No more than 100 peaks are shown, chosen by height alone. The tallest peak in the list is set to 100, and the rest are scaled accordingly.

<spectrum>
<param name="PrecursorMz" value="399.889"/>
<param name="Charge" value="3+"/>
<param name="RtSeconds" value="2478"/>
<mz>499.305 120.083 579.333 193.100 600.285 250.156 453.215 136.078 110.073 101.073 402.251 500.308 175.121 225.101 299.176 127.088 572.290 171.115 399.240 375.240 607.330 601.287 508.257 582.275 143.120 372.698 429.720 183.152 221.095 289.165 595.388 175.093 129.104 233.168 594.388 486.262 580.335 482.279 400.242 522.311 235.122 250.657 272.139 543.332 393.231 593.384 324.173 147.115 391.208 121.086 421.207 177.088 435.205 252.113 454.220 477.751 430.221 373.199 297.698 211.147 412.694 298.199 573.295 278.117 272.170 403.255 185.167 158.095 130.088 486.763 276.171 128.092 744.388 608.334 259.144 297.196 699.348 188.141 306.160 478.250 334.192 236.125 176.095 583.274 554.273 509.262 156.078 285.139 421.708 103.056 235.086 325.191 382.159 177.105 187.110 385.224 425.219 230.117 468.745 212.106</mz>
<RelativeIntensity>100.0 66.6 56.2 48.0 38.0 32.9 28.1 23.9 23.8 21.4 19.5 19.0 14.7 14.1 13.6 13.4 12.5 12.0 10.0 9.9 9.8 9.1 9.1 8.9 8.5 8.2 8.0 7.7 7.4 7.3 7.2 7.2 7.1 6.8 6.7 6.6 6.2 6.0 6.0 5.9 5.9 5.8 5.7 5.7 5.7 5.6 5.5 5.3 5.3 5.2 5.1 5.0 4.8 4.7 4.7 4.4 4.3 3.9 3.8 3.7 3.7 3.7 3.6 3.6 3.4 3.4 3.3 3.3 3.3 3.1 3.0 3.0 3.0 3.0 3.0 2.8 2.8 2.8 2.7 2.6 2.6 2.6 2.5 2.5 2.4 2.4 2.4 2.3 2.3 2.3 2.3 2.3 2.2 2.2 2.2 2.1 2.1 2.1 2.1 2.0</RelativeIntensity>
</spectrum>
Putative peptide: HSVEFVPLNR 99%
Formula: C54H84N16O15
Bonds covered: 8 of 9
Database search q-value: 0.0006
Observed mass: 1196.645 Da
Order taken from the database: H1-S2
Peaks accounted for: 110.073: immonium H; 120.083: immonium F; 121.086: immonium F isotope; 158.095: y(1)-NH3; 175.121: y(1); 183.152: PL-CO internal; 187.110: SV internal; 211.147: PL internal; 225.101: b(2); 250.156: y(4)++; 250.657: y(4)++ isotope; 272.139: y(2)-NH3; 289.165: y(2); 306.160: b(3)-H2O; 324.173: b(3); 325.191: y(8)+++; 385.224: y(3)-NH3; 402.251: y(3); 403.255: y(3) isotope; 425.219: a(4); 435.205: b(4)-H2O; 453.215: b(4); 454.220: b(4) isotope; 482.279: y(4)-NH3; 499.305: y(4); 500.308: y(4) isotope; 572.290: a(5); 573.295: a(5) isotope; 582.275: b(5)-H2O; 583.274: b(5)-H2O isotope; 600.285: b(5); 601.287: b(5) isotope; 699.348: b(6)
Probably co-isolated: GYGFVTR [z=2] - 221.095: b(2); 276.171: y(2); 278.117: b(3); 375.240: y(3); 522.311: y(4); 579.333: y(5)

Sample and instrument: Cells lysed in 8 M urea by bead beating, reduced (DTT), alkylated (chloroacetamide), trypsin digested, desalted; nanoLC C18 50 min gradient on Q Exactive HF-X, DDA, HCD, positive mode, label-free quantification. The proteins underwent trypsin digestion. Data were collected with HCD fragmentation on Q Exactive HF-X.